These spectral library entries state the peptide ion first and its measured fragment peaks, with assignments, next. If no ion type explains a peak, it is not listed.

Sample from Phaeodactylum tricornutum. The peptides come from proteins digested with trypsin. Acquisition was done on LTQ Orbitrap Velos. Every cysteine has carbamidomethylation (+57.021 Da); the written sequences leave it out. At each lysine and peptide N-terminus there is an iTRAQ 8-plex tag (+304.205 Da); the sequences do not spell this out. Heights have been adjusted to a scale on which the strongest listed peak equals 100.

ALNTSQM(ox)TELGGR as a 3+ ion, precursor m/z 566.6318
	101.071(23) [Imm-Q]
	175.119(100) [y1]
	289.162(36) [y3]
	305.208(62) [whole tag]
	376.248(85) [b1]
	402.245(33) [y4]
	489.329(57) [b2]
	531.285(20) [y5]
	603.373(64) [b3]
	632.332(42) [y6]
	704.420(16) [b4]
Confidence: almost certain

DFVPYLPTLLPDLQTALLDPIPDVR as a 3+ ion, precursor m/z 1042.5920
	171.113(7) [internal PT-28]
	175.119(22) [y1]
	181.097(20) [internal PT-18]
	199.107(15) [internal PT]
	213.087(16) [internal PD]
	261.123(6) [internal PY]
	274.187(58) [y2]
	294.181(12) [internal LPT-18]
	312.190(10) [internal LPT]
	326.170(19) [internal LPD]
	420.240(10) [b1]
	425.275(7) [internal LPTL]
	454.229(15) [internal PDLQ]
	486.267(31) [y4]
	567.303(16) [b2]
	666.372(86) [b3]
	696.403(100) [y6]
	811.424(25) [y7]
	924.518(13) [y8]
	926.490(34) [b5]
	1037.598(15) [y9]
	1039.573(92) [b6]
	1108.638(8) [y10]
	1209.676(9) [y11]
	1219.666(7) [b8-18]
	1220.663(10) [b8-18 M+1]
	1221.691(6) [y22-18^2]
	1237.689(8) [b8]
	1350.765(15) [b9]
	1463.847(36) [b10]
	1662.900(22) [y15]
	1663.894(40) [y15 M+1]
Confidence: almost certain

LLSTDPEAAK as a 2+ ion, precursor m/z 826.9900
	305.209(20) [whole tag]
	418.295(35) [b1]
	451.315(18) [y1]
	531.377(26) [b2]
	593.391(5) [y3]
	618.411(9) [b3]
	719.466(10) [b4]
	817.973(27) [prec-18^2]
	819.488(100) [y5]
	834.484(89) [b5]
	934.516(7) [y6]
	1035.549(8) [y7]
	1060.584(7) [b7]
	1122.588(26) [y8]
	1131.604(4) [b8]
	1202.661(10) [b9]
	1235.673(36) [y9]
Confidence: almost certain